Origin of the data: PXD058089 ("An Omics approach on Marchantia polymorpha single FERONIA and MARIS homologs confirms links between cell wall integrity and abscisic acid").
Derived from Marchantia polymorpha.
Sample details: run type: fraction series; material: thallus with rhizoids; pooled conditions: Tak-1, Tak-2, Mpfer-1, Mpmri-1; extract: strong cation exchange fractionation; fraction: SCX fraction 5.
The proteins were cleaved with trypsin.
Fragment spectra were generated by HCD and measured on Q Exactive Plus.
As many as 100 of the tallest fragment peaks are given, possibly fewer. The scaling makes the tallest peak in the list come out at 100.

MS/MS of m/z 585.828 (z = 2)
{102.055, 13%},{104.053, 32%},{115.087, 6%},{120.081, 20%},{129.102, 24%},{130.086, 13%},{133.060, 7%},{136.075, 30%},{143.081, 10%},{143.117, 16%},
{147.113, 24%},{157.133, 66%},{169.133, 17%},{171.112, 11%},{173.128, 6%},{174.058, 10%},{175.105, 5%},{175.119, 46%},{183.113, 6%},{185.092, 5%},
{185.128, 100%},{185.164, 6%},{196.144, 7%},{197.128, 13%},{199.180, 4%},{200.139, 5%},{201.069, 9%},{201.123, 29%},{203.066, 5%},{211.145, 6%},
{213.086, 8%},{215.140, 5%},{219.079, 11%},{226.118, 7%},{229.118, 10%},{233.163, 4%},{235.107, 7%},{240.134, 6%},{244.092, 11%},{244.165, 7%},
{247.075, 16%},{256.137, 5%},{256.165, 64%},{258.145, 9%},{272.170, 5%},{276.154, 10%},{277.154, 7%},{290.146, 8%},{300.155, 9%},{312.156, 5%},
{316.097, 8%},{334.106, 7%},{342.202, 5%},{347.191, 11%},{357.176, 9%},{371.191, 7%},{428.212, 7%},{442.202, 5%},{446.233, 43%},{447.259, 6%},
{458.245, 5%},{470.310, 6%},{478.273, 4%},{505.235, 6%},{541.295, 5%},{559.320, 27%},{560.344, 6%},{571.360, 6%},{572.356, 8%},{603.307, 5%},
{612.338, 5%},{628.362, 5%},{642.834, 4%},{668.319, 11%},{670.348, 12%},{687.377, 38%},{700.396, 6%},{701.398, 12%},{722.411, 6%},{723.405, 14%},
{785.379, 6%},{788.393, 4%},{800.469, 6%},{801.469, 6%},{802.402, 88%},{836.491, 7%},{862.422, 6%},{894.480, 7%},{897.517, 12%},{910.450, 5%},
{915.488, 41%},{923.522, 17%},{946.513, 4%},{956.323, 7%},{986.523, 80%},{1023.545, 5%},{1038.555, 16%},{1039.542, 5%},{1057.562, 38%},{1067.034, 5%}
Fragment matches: 185.128 b2, 802.402 y7, 986.523 y9, 157.133 a2, 256.165 b3, 175.119 y1, 446.233 y4, 915.488 y8, 687.377 y6, 1057.562 y10, 201.123 int. LD-CO, 559.320 y5, 143.117 int. LG-CO, 670.348 y6-NH3, 244.092 int. DQ, 171.112 int. LG, 229.118 int. LD, 143.081 int. AA, 357.176 int. LDQ, 300.155 int. ALD, 290.146 y2, 371.191 int. AALD, 428.212 int. ALDQ, 115.087 int. AA-CO, 785.379 y7-NH3, 458.245 y8++, 612.338 b6, 1039.542 y10-H2O
What it could be:
* IAALDQLGVDR, firm, 99%
Chemical formula: C50H87N15O17 | Explained intensity: 56% | Precursor neutral mass: 1169.641 Da